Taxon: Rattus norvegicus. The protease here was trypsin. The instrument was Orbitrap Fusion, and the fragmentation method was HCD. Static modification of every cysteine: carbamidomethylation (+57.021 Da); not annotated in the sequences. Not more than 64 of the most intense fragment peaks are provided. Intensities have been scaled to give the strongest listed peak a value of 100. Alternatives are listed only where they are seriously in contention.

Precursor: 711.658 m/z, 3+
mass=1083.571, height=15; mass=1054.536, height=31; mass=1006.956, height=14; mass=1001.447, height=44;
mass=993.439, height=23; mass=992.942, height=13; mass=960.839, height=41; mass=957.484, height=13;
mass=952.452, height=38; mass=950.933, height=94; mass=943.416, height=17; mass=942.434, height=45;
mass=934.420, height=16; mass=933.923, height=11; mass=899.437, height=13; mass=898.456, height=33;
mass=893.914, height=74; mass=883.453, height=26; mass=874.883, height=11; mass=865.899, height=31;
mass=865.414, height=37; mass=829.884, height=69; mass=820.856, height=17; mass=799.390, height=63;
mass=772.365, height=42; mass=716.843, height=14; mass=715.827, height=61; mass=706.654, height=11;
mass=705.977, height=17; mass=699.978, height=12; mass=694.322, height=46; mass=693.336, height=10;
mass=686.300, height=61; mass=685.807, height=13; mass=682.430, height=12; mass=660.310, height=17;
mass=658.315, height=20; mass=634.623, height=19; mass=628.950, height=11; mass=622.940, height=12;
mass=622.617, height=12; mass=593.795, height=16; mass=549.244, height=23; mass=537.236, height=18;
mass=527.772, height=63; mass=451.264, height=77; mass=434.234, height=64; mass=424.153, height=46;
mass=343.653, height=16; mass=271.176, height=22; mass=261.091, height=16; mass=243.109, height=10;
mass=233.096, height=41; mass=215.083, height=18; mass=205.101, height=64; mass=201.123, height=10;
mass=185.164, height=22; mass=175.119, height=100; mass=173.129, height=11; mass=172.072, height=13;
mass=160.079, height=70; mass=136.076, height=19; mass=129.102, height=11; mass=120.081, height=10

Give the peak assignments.
175.119 (y1); 549.244 (y4); 686.300 (y5); 343.653 (y5^2+); 799.390 (y6); 898.456 (y7); 593.795 (y9^2+); 658.315 (y10^2+); 715.827 (y11^2+); 772.365 (y12^2+); 829.884 (y13^2+); 893.914 (y15^2+); 950.933 (y16^2+); 1001.447 (y17^2+); 233.096 (b2); 992.942 (y17-NH3^2+); 215.083 (b2-H2O); 205.101 (a2); 705.977 (parent-NH3^3+); 172.072 (int NG); 243.109 (int NGA); 993.439 (y17-NH3^2+ isotope)

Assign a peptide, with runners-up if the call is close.
MTNGADIDECKVIHDVCR
Reliability: firm, 99%

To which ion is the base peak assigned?
That's y1 at m/z 175.119, in other words the last residue (R), charge 1+.